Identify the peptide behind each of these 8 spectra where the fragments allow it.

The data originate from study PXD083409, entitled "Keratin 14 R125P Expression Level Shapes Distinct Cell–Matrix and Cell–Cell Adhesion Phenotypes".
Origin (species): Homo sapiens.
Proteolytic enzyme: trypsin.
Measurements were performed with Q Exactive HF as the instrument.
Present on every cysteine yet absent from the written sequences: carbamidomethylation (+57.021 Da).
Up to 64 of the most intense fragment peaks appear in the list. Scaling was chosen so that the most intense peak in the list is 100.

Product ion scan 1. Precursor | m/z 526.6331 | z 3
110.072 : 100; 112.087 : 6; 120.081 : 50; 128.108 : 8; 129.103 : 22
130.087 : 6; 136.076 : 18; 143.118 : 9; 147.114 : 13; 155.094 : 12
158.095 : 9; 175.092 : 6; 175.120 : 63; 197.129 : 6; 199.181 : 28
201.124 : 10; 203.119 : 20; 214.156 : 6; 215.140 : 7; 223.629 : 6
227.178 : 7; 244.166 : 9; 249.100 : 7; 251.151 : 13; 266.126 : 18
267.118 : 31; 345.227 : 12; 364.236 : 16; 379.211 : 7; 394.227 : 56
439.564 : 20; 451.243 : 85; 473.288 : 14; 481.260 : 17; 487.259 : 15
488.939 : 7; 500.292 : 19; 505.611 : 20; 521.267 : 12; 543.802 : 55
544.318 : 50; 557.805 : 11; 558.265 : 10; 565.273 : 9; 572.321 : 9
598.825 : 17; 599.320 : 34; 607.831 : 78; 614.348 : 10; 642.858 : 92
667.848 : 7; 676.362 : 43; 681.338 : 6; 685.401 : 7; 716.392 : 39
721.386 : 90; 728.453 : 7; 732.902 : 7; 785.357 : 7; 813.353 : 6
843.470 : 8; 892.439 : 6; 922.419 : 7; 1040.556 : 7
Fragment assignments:
- 175.120: y1 +R
- 223.629: y3^2 +RD
- 394.227: y6^2 +LVE
- 487.259: y8^2 +AD
- 543.802: y9^2 +L
- 607.831: y10^2 +Q
- 676.362: y11^2 +H
- 451.243: y11^3
- 732.902: y12^2 +L
- 488.939: y12^3
- 227.178: b2 +LL
- 364.236: b3 +H
- 158.095: y1-17
- 558.265: y4-17
- 598.825: y10-18^2
- 599.320: y10-17^2
- 667.848: y11-17^2
- 199.181: a2
- 379.211: int. LHQ
- 110.072: Imm-H
- 112.087: Imm-R-17
Top hit: LLHQLADLVERDR
Probability: 0.99
Share of listed intensity explained: 46%; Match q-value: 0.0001; From protein: Retinaldehyde dehydrogenase 3 (ALDH1A3, P47895)

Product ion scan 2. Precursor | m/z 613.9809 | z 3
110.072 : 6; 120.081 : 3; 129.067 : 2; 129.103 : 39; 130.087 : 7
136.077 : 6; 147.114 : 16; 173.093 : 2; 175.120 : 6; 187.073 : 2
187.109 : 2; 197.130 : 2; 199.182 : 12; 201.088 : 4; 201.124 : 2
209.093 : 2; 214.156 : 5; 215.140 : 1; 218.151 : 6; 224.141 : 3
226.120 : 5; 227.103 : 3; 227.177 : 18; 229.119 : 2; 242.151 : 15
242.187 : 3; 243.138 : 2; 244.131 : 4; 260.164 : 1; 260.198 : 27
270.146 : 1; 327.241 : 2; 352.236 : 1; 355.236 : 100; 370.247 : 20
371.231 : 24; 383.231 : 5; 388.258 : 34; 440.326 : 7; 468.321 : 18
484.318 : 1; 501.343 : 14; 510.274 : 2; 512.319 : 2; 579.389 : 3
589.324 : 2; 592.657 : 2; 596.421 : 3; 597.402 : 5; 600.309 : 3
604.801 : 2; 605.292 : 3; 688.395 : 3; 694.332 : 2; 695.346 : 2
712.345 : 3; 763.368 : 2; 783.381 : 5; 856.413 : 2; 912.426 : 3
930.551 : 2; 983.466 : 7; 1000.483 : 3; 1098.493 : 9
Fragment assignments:
- 147.114: y1 +K
- 218.151: y2 +A
- 589.324: y5 +ELE
- 688.395: y6 +V
- 856.413: y15^2
- 244.131: b2 +KD
- 600.309: b6
- 763.368: b7 +Y
- 129.103: y1-18
- 130.087: y1-17
- 201.124: y2-17
- 226.120: b2-18
- 227.103: b2-17
- 136.077: Imm-Y
Top hit: KDVDAAYM(ox)NKVELEAK
Probability: 0.90
Share of listed intensity explained: 19%; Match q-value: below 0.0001

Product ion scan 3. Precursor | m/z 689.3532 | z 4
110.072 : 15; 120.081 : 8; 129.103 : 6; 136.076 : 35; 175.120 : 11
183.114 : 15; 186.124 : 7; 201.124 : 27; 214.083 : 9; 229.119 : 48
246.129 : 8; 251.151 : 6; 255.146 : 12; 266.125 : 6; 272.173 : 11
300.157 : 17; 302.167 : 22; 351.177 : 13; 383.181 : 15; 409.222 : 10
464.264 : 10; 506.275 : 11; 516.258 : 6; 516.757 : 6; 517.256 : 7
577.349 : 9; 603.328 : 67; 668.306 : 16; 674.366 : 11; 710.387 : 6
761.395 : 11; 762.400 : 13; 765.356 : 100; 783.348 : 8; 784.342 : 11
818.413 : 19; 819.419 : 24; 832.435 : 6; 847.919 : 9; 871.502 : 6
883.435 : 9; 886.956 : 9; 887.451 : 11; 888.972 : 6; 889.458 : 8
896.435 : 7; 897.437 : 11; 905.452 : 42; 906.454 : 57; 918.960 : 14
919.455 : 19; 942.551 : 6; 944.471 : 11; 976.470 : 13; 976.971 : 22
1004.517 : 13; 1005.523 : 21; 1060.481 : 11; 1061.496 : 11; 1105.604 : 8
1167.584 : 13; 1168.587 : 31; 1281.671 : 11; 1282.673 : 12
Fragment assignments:
- 175.120: y1 +R
- 409.222: y3 +FS
- 668.306: y6 +SGD
- 765.356: y7 +P
- 383.181: y7^2
- 351.177: b3 +NVH
- 464.264: b4 +I
- 577.349: b5 +L
- 888.972: b17^2
- 186.124: a2
- 110.072: Imm-H
- 120.081: Imm-F
Top hit: NVHILLKQISGTDGEGNNVPSGDFSR
Probability: 0.90
Share of listed intensity explained: 21%; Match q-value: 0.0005; From protein: Laminin subunit alpha-3 (LAMA3, Q16787)

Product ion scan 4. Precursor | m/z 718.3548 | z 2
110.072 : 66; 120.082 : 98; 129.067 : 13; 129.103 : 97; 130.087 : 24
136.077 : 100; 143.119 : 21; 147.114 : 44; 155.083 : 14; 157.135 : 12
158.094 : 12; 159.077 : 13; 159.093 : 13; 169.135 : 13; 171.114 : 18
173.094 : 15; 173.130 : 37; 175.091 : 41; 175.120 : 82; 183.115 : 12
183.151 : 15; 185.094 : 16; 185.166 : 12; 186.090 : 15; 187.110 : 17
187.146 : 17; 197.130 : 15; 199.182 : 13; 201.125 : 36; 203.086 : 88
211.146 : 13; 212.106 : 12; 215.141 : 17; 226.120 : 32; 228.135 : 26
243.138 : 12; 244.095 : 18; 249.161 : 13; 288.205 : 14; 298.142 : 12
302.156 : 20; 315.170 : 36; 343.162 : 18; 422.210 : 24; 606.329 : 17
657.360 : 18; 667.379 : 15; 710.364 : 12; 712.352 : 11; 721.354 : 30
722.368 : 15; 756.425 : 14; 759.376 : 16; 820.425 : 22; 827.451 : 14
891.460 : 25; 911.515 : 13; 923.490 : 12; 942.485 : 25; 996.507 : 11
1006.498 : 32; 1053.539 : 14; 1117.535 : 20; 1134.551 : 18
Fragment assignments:
- 147.114: y1 +K
- 422.210: y3 +M(ox)Q
- 606.329: y5 +AL
- 721.354: y6 +D
- 820.425: y7 +V
- 891.460: y8 +A
- 1006.498: y9 +D
- 1134.551: y10 +Q
- 203.086: b2 +MA
- 302.156: b3 +V
- 129.103: y1-18
- 130.087: y1-17
- 657.360: y6-64
- 756.425: y7-64
- 1117.535: y10-17
- 175.091: a2
- 343.162: int. VQD
Top hit: MAVQDAVDALM(ox)QK
Probability: 0.99
Share of listed intensity explained: 34%; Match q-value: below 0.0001; From protein: Ran GTPase-activating protein 1 (RANGAP1, P46060)

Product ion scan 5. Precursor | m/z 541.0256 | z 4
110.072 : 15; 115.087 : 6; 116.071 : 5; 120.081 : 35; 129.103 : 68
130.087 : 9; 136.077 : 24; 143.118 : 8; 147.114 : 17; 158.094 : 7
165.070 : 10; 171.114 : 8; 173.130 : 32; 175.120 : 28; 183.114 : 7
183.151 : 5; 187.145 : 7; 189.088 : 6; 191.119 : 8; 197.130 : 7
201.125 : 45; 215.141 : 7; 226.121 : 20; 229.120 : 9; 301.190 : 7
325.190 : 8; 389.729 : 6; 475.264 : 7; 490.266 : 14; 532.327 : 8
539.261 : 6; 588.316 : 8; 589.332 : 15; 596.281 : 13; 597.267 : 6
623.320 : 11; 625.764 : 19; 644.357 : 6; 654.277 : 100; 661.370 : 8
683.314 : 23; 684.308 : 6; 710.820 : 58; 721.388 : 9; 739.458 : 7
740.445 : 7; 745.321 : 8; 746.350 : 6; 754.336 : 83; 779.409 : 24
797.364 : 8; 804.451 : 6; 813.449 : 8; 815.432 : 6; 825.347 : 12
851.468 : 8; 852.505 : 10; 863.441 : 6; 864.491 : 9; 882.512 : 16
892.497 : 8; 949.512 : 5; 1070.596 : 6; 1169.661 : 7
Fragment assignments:
- 175.120: y1 +R
- 532.327: y4 +TQK
- 661.370: y5 +E
- 644.357: y10^2
- 815.432: y13^2 +DQV
- 158.094: y1-17
Top hit: M(ox)QANADQVERDILETQKR
Probability: 0.90
Share of listed intensity explained: 6%; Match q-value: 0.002; From protein: Envoplakin (EVPL, Q92817)

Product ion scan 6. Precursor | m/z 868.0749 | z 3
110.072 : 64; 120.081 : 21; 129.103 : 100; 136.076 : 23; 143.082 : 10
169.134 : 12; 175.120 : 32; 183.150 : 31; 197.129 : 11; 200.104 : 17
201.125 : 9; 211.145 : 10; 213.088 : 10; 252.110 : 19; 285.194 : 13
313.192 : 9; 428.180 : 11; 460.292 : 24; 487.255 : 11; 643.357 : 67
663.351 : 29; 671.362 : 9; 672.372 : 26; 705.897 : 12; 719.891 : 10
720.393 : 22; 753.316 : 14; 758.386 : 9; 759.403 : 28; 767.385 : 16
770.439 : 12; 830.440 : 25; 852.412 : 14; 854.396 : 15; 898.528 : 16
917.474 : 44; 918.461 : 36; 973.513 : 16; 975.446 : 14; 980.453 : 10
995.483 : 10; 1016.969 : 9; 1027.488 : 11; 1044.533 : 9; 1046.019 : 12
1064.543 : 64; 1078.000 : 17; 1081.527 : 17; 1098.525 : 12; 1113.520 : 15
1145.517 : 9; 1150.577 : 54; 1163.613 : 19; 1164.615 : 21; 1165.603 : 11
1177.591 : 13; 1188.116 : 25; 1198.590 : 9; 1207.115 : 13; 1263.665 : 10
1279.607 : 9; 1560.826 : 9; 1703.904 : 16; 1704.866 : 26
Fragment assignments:
- 175.120: y1 +R
- 1145.517: y19^2
- 143.082: b2 +AA
- 200.104: b3 +G
- 313.192: b4 +L
- 1113.520: y19-64^2
- 285.194: a4
- 136.076: Imm-Y
Top hit: AAGLATM(ox)ISTMRPDIDNM(ox)DEYVR
Probability: 0.35
Runners-up: AAGLATMISTM(ox)RPDIDNM(ox)DEYVR 0.15; AAGLATM(ox)ISTM(ox)RPDIDNMDEYVR 0.10

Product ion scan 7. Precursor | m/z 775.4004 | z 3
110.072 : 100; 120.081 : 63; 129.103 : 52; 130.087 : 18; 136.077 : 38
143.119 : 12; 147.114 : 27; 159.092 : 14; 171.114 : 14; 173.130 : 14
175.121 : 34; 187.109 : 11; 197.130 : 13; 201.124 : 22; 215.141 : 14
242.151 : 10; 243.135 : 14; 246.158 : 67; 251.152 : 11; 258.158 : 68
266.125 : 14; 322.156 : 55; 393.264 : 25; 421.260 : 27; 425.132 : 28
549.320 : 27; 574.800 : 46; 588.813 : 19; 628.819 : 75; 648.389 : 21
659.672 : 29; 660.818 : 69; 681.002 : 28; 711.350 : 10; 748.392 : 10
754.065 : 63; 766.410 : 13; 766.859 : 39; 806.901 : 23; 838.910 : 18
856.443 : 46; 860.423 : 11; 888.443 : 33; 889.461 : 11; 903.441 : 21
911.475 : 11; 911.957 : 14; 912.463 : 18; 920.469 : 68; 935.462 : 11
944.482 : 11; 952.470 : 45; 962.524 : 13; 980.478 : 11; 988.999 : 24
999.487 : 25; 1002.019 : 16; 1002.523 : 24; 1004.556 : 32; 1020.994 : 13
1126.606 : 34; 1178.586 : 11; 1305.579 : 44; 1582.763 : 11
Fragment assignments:
- 175.121: y1 +R
- 322.156: y2 +M(ox)
- 660.818: y10^2
- 838.910: y13^2 +LQD
- 888.443: y14^2 +V
- 952.470: y15^2 +Q
- 1020.994: y16^2 +H
- 681.002: y16^3
- 171.114: b2 +LG
- 421.260: b4 +LH
- 549.320: b5 +Q
- 648.389: b6 +V
- 1004.556: b9 +LQD
- 1002.019: b17^2
- 258.158: y2-64
- 628.819: y10-64^2
- 806.901: y13-64^2
- 856.443: y14-64^2
- 920.469: y15-64^2
- 988.999: y16-64^2
- 143.119: a2
- 393.264: a4
- 754.065: prec-64^3
- 110.072: Imm-H
- 1002.523: b17^2 isotope
Top hit: LGLHQVLQDLREIENEDM(ox)R
Probability: 0.99
Share of listed intensity explained: 53%; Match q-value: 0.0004; From protein: Protein diaphanous homolog 1 (DIAPH1, O60610)

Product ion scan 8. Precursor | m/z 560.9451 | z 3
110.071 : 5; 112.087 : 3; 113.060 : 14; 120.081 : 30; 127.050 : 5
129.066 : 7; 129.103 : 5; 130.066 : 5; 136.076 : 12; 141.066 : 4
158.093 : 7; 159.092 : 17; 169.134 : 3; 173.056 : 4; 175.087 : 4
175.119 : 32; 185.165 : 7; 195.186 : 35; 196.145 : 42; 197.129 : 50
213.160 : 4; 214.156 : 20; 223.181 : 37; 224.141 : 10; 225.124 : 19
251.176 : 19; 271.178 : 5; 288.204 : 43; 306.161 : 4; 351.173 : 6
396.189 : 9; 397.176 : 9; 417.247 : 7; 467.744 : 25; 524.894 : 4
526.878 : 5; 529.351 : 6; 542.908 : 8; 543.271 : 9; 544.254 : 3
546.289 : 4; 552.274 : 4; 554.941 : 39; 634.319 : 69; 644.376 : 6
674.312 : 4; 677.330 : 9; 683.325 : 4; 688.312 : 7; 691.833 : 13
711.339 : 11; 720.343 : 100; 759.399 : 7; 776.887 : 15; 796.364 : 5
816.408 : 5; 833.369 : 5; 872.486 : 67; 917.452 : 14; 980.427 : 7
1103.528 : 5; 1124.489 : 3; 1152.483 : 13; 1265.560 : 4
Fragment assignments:
- 175.119: y1 +R
- 288.204: y2 +L
- 417.247: y3 +E
- 546.289: y4 +E
- 677.330: y5 +M
- 467.744: y7^2 +TR
- 634.319: y9^2 +FW
- 691.833: y10^2 +D
- 720.343: y11^2 +G
- 776.887: y12^2 +L
- 158.093: y1-17
- 816.408: y6-17
- 917.452: y7-17
- 1103.528: y8-17
- 552.274: y8-17^2
- 683.325: y10-17^2
- 711.339: y11-18^2
- 224.141: b2-18
- 225.124: b2-17
- 396.189: b4-18
- 397.176: b4-17
- 688.312: b11-18^2
- 214.156: a2
- 271.178: a3
- 554.941: prec-18^3
- 173.056: int. GD
- 112.087: Imm-R-17
- 120.081: Imm-F
- 159.092: Imm-W
Top hit: QLGDFWTRMEELR
Probability: 0.99
Share of listed intensity explained: 56%; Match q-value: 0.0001; From protein: Laminin subunit beta-3 (LAMB3, Q13751)